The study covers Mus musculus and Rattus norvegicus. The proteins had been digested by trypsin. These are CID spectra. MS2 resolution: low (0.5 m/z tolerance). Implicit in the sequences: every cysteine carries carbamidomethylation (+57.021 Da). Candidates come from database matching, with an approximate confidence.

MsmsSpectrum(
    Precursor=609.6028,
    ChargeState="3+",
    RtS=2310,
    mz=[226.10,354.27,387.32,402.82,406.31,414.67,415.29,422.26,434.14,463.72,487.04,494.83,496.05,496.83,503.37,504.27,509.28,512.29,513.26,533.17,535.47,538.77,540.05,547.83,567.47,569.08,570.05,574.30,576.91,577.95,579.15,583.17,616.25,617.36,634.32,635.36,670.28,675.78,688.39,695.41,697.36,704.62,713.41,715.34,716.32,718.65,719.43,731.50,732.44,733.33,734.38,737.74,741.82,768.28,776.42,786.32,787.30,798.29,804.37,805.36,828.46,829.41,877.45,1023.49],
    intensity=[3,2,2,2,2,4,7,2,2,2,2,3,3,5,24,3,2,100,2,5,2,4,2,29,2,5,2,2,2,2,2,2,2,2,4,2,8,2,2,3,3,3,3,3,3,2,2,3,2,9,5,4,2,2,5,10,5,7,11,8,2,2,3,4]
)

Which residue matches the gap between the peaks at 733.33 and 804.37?
Subtraction gives 71.04, which matches the residue mass of alanine (A) (71.04).

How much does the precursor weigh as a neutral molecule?
Multiplying (m/z − 1.00728) by 3 gives a neutral mass of 1825.787 Da.

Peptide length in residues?
15 residues long.

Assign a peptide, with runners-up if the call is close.
#1 CICTVVAPQQTM[Oxidation]CSR, 99%

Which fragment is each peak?
y3: 422.26
b3: 434.14
y8-H2O^2: 503.37
y8^2: 512.29
y9^2: 547.83
b5-H2O: 616.25
b5: 634.32
y5: 670.28
y12^2: 697.36
b6-H2O: 715.34
b6: 733.33
b6 13C: 734.38
b7-H2O: 786.32
b7-H2O 13C: 787.30
y6: 798.29
b7: 804.37
y8: 1023.49

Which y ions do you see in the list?
y3, y5, y6, y8, y9 and y12.